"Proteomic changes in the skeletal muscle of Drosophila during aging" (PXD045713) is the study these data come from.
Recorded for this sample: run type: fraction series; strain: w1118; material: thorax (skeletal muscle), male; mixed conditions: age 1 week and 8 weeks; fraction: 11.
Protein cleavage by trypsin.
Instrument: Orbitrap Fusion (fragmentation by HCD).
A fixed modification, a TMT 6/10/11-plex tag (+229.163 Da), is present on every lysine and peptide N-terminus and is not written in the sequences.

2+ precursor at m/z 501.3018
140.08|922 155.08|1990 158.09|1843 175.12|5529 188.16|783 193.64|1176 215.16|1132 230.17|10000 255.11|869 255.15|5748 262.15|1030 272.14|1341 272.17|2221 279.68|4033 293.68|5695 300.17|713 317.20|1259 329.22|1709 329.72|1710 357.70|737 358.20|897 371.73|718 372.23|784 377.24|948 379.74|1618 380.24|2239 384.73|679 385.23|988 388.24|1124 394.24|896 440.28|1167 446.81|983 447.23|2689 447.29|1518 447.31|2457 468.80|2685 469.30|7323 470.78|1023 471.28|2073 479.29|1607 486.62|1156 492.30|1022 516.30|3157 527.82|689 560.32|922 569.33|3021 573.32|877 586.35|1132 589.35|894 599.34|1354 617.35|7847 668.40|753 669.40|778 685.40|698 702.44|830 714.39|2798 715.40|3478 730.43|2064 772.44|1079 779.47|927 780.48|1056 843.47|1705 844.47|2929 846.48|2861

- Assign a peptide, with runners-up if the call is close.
  SAQTLPR 0.99

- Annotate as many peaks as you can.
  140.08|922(n/a) 155.08|1990(n/a) 158.09|1843(y1-NH3) 175.12|5529(y1) 188.16|783(n/a) 193.64|1176(n/a) 215.16|1132(n/a) 230.17|10000(whole tag) 255.11|869(n/a) 255.15|5748(y2-NH3) 262.15|1030(n/a) 272.14|1341(n/a) 272.17|2221(y2) 279.68|4033(n/a) 293.68|5695(n/a) 300.17|713(n/a) 317.20|1259(b1) 329.22|1709(n/a) 329.72|1710(n/a) 357.70|737(n/a) 358.20|897(n/a) 371.73|718(n/a) 372.23|784(n/a) 377.24|948(n/a) 379.74|1618(n/a) 380.24|2239(n/a) 384.73|679(n/a) 385.23|988(n/a) 388.24|1124(b2) 394.24|896(n/a) 440.28|1167(n/a) 446.81|983(n/a) 447.23|2689(n/a) 447.29|1518(n/a) 447.31|2457(n/a) 468.80|2685(n/a) 469.30|7323(n/a) 470.78|1023(n/a) 471.28|2073(n/a) 479.29|1607(n/a) 486.62|1156(n/a) 492.30|1022(precursor-H2O^2) 516.30|3157(b3) 527.82|689(n/a) 560.32|922(n/a) 569.33|3021(n/a) 573.32|877(n/a) 586.35|1132(n/a) 589.35|894(a4) 599.34|1354(b4-H2O) 617.35|7847(b4) 668.40|753(n/a) 669.40|778(n/a) 685.40|698(y6) 702.44|830(a5) 714.39|2798(n/a) 715.40|3478(n/a) 730.43|2064(b5) 772.44|1079(n/a) 779.47|927(n/a) 780.48|1056(n/a) 843.47|1705(n/a) 844.47|2929(n/a) 846.48|2861(n/a)

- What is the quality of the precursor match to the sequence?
  The calculated m/z comes out at 501.3007, for an error of +2.2 ppm.

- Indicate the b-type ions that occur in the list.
  b1, b2, b3, b4 and b5.

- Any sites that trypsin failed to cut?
  None.

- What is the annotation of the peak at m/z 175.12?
  At m/z 175.12: y1, corresponding to the last residue (R), charge 1+.